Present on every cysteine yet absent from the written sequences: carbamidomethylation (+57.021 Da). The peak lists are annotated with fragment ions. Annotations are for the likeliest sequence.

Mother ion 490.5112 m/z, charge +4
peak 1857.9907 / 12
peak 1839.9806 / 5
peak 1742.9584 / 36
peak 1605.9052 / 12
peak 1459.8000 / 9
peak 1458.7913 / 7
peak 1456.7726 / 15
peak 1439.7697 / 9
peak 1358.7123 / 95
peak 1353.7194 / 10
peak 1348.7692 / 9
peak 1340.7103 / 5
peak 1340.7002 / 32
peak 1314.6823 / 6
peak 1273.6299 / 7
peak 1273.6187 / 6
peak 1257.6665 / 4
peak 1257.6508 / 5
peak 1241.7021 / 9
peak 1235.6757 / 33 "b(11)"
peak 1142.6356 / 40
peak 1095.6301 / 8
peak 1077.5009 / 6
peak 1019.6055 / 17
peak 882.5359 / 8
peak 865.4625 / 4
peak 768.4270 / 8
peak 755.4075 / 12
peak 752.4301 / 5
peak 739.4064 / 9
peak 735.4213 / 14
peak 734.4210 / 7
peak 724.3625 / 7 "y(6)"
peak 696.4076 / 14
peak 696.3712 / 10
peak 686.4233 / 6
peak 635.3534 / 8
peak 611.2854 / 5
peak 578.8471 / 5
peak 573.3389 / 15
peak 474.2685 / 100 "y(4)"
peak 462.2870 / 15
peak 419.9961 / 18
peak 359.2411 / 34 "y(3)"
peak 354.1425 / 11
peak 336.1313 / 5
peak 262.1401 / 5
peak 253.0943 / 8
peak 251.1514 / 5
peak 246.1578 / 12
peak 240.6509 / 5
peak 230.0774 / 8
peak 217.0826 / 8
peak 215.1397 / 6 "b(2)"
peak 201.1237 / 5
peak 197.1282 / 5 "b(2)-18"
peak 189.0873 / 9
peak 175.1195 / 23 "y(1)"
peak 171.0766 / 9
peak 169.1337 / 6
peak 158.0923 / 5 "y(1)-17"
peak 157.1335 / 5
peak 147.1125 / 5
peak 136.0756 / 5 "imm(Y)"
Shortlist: {"LTPAKGWPPRMSYDAIR": "90%"}
Mods: none | Chemical formula: C89H139N25O23S | Share of listed intensity explained: 26% | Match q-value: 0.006 | From protein: Glucanase (WP5S18C02_46900, A0A6S5JYR4) | Order not fixed by the main ion series: L1-T2, P3-M11, S12-Y13, A15-I16

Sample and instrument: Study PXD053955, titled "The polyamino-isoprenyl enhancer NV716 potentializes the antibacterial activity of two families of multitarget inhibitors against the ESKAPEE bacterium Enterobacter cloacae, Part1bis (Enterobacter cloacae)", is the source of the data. Organism of origin: Enterobacter cloacae. Sample conditions: strain: ATCC 23355; material: cell lysate; extract: streptavidin enrichment of click-labelled proteins. The digesting enzyme was trypsin. Spectrometer: Q Exactive Plus. Peaks come from MaxQuant's processed lists, in which most multiply charged fragments are given as 1+.